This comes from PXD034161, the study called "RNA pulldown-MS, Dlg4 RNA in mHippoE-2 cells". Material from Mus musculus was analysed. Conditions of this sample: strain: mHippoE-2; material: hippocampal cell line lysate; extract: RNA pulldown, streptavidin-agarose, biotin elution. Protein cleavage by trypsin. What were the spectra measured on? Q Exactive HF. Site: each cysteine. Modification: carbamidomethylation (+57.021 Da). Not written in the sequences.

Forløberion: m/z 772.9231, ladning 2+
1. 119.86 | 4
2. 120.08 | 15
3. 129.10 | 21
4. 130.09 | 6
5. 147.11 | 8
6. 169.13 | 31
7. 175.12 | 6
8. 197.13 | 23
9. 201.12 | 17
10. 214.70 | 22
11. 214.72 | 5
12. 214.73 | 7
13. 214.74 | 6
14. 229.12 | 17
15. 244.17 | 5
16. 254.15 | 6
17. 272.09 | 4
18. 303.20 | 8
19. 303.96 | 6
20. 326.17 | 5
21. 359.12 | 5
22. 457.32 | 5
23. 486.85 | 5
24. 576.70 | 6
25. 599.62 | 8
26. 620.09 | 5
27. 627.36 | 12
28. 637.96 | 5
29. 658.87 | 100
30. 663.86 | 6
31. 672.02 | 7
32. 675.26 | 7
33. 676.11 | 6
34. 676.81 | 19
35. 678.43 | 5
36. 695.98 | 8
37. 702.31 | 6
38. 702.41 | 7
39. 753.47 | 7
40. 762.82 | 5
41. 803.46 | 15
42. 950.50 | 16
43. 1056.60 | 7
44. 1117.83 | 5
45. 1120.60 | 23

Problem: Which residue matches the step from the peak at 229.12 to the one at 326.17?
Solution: Delta = 97.05; match: proline (P) (residue mass 97.05).

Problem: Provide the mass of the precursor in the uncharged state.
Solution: The expression (m/z − 1.00728) × 2 evaluates to 1543.832 Da.

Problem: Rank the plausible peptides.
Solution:
* VEPVGLM[Oxidation]TGSGVVGVK [confident]

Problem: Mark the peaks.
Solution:
147.11	y1 +K
303.20	y3 +GV
702.41	y8
803.46	y9 +T
950.50	y10 +M[Oxidation]
1120.60	y12 +GL
658.87	y14 2+ +PV
229.12	b2 +VE
326.17	b3 +P
129.10	y1-H2O
130.09	y1-NH3
1056.60	y12-CH4SO
201.12	a2
169.13	internal-PV-CO
197.13	internal-PV
254.15	internal-PVG

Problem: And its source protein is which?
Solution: Multifunctional protein CAD (Cad, B2RQC6), residues 1247 to 1262.

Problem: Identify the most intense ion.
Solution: The peak at m/z 658.87 belongs to y14 2+, i.e. the last 14 residues (PVGLMTGSGVVGVK), charge 2+.

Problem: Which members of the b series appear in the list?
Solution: b2 and b3.